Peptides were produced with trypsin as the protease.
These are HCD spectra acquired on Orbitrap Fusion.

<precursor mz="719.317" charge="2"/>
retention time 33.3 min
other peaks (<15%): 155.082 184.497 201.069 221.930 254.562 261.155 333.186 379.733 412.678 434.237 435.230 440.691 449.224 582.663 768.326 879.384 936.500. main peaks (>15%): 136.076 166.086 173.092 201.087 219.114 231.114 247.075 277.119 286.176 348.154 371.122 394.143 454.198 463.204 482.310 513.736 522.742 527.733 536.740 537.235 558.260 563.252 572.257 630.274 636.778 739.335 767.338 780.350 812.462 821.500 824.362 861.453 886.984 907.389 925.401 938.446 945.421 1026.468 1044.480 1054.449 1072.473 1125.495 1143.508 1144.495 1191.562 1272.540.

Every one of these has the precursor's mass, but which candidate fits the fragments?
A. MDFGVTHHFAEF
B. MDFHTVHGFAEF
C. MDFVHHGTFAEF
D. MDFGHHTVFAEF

MDFVHHGTFAEF (C). A count of matched b and y ions gives 14 for A, 14 for B, 19 for C and 14 for D.

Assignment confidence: confident
Matched peaks: 166.086 -> y1; 173.092 -> internal AE-CO; 201.087 -> internal AE; 219.114 -> internal FA; 247.075 -> b2; 277.119 -> y2-H2O; 348.154 -> y3-H2O; 394.143 -> b3; 412.678 -> b7^2; 454.198 -> b8-H2O^2; 463.204 -> b8^2; 513.736 -> y9-H2O^2; 522.742 -> y9^2; 527.733 -> b9-H2O^2; 536.740 -> b9^2; 563.252 -> b10-H2O^2; 572.257 -> b10^2; 630.274 -> b5; 636.778 -> b11^2; 739.335 -> a6; 767.338 -> b6; 824.362 -> b7; 907.389 -> b8-H2O; 925.401 -> b8; 945.421 -> y8; 1026.468 -> y9-H2O; 1044.480 -> y9; 1054.449 -> b9-H2O; 1072.473 -> b9; 1125.495 -> b10-H2O; 1143.508 -> b10; 1191.562 -> y10; 1272.540 -> b11